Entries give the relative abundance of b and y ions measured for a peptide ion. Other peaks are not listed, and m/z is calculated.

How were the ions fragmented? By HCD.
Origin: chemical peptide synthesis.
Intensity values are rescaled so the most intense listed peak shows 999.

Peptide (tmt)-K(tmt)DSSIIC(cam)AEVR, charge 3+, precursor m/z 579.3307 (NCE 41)
274.187  999 "y2"
175.119  809 "y1"
351.731  759 "b2++"
438.763  669 "b4++"
495.305  659 "b5++"
551.847  490 "b6++"
631.863  390 "b7++"
1034.530  360 "y9"
634.298  280 "y5"
747.382  240 "y6"
395.247  200 "b3++"
731.902  180 "b9++"
1149.557  180 "y10"
667.381  150 "b8++"
989.603  120 "b5"
947.498  110 "y8"
876.519  100 "b4"
474.267  90 "y4"
294.218  80 "b1++"
860.466  80 "y7"
1102.687  70 "b6"
403.230  50 "y3"
702.455  40 "b2"

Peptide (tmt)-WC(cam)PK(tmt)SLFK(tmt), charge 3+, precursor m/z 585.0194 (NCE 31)
669.404  999 "y7++"
589.389  749 "y6++"
416.250  320 "b1"
576.280  310 "b2"
615.857  270 "b6++"
515.799  250 "b4++"
523.344  250 "y2"
376.276  230 "y1"
559.315  180 "b5++"
723.460  180 "y4"
689.391  150 "b7++"
636.428  120 "y3"

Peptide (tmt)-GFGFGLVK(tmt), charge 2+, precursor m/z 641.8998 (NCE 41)
376.276  999 "y1"
808.456  819 "b6"
695.371  719 "b5"
287.192  460 "b1"
475.344  460 "y2"
645.450  440 "y4"
907.524  400 "b7"
491.282  390 "b3"
434.260  340 "b2"
849.540  310 "y6"
638.350  270 "b4"
792.518  170 "y5"
996.608  150 "y7"
588.428  140 "y3"

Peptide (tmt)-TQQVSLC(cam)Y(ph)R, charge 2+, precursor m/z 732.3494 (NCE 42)
587.335  999 "b3"
175.119  819 "y1"
331.218  589 "b1"
773.435  579 "b5"
459.276  539 "b2"
686.403  460 "b4"
778.295  360 "y5"
418.149  240 "y2"
877.364  230 "y6"
578.179  170 "y3"
886.520  160 "b6"
691.263  150 "y4"
1046.550  90 "b7"

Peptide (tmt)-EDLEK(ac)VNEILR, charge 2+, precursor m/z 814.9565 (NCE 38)
474.240  999 "b2"
175.119  809 "y1"
886.472  639 "b5"
716.366  370 "b4"
359.213  340 "b1"
401.287  340 "y3"
1155.673  340 "y9"
985.540  320 "b6"
614.817  280 "b8++"
913.547  280 "y7"
587.324  260 "b3"
644.373  210 "y5"
443.740  170 "b5++"
743.441  150 "y6"
1228.626  150 "b8"
530.330  120 "y4"
288.203  110 "y2"
1042.589  110 "y8"
493.274  100 "b6++"
1099.583  100 "b7"
1454.794  70 "b10"
1341.710  60 "b9"

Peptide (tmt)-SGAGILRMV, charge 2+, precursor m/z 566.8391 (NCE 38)
615.366  999 "b5"
442.779  809 "b7++"
502.282  470 "b4"
728.450  290 "b6"
816.476  190 "y8"
249.127  180 "y2"
317.202  150 "b1"
445.261  110 "b3"
508.300  110 "b8++"
688.417  90 "y6"
374.224  70 "b2"
759.455  70 "y7"
405.228  50 "y3"
518.312  50 "y4"
118.086  30 "y1"
631.396  20 "y5"

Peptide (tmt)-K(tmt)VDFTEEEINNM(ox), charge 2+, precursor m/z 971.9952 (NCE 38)
718.887  999 "b8++"
654.366  789 "b7++"
589.845  490 "b6++"
801.523  420 "b3"
587.428  290 "b1"
280.096  190 "y2"
166.053  170 "y1"
1307.725  110 "b7"
1436.767  110 "b8"
686.497  100 "b2"
775.429  100 "b9++"
1178.682  100 "b6"
394.139  70 "y3"
832.451  70 "b10++"
948.592  70 "b4"
1049.640  60 "b5"
507.223  10 "y4"
1549.851  10 "b9"